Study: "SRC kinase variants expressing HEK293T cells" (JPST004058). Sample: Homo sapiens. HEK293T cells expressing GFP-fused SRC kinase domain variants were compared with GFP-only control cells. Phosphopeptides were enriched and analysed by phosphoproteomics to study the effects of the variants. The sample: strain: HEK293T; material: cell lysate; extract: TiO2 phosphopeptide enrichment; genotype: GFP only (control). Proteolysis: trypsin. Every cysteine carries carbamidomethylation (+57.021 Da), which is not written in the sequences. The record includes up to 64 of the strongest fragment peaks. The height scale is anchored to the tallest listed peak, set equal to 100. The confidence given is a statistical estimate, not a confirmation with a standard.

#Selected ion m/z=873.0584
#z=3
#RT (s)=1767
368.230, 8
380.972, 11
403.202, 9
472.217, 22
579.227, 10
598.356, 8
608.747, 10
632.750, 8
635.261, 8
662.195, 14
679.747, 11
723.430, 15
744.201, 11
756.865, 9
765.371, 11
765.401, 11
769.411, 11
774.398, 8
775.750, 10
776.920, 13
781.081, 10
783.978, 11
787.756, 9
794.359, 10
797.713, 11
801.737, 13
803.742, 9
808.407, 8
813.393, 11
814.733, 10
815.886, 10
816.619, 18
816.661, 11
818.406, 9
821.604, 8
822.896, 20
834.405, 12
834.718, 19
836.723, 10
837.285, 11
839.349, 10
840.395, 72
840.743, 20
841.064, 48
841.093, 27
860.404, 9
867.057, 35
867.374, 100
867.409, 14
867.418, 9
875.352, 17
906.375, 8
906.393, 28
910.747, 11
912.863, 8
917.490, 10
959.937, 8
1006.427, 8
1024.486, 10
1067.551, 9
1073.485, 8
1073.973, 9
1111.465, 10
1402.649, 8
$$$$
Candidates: no confident match
Neutral mass: 2616.153 Da